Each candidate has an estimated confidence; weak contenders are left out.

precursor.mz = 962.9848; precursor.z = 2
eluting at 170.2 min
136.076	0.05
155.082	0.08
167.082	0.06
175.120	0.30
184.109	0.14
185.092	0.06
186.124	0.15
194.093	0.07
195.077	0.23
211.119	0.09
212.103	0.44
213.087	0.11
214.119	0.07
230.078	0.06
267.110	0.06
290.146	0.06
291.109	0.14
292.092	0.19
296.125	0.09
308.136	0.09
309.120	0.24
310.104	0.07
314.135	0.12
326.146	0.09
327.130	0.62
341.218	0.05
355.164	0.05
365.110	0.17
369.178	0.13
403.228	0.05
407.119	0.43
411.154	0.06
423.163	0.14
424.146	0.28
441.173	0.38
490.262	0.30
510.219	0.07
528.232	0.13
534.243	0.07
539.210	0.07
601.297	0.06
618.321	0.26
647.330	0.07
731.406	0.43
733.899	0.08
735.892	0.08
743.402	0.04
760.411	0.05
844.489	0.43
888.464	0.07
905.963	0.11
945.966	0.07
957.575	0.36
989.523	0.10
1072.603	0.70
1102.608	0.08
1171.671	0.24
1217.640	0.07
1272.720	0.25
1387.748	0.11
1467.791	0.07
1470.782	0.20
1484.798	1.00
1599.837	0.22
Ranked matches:
#1 NPNDPDTVDIILQSLDR (prob. 99%)
Modifications: none; Calculated mass: 1923.9538 Da; Precursor mass error: +0.7 ppm; Intensity explained: 74%; Bonds covered: 16 of 16; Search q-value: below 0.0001; Order not shown by the fragments: none
Labelled peaks: 1484.798 is y13, 1072.603 is y9, 327.130 is internal-PND, 212.103 is b2, 731.406 is y6, 844.489 is y7, 441.173 is b4, 957.575 is y8, 490.262 is y4, 175.120 is y1, 424.146 is b4-NH3, 618.321 is y5, 1272.720 is y11, 309.120 is b3-NH3, 1171.671 is y10, 195.077 is b2-NH3, 1599.837 is y14, 423.163 is b4-H2O, 184.109 is a2, 528.232 is internal-PDTVD, 314.135 is internal-PDT, 905.963 is y16++, 213.087 is internal-DP, 1387.748 is y12, 296.125 is internal-PDT-H2O, 308.136 is b3-H2O, 326.146 is b3, 733.899 is y13-H2O++, 539.210 is internal-PNDPD, 194.093 is b2-H2O, 230.078 is internal-ND, 290.146 is y2, 185.092 is internal-DP-CO, 601.297 is y5-NH3, 403.228 is y3

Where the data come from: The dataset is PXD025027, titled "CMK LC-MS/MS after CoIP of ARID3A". The sample comes from Homo sapiens. Sample details: strain: CMK; health: myeloid leukemia of Down syndrome (cell line); extract: anti-ARID3A pull-down. Proteolysis was carried out with trypsin. Acquired on Q Exactive HF with HCD.